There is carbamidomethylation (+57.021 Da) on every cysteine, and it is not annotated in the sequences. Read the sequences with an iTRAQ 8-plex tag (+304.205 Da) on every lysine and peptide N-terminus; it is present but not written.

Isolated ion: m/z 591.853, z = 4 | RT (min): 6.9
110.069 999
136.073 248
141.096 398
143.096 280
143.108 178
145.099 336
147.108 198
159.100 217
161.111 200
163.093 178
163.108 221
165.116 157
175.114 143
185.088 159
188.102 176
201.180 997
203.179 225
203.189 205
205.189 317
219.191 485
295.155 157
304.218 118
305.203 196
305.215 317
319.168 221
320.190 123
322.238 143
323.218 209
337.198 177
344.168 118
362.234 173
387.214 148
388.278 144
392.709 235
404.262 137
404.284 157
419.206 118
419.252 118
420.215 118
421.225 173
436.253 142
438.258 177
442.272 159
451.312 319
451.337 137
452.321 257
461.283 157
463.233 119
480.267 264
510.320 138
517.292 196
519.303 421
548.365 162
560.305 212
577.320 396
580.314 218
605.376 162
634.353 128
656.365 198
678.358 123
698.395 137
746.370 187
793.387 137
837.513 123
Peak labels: 110.069 (imm. H), 519.303 (b2), 451.312 (y1), 305.215 (tag ion), 392.709 (b4++), 656.365 (b3), 404.284 (b1), 837.513 (y5), 419.252 (y5++)
ID: VDHQIKPTASVEK - high, 95%
Formula: C84[13C]21H178N27[15N]3O30
Share of listed intensity explained: 20%
Backbone bonds with an ion: 6 of 12
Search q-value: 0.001
Organism: Arachis hypogaea

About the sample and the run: Origin (species): Arachis hypogaea. The sample: run type: fraction series; material: shell; extract: high-pH reversed-phase peptide fraction; itraq channels: mixed treatment conditions. Proteolysis was carried out with trypsin. Instrument used: TripleTOF 5600.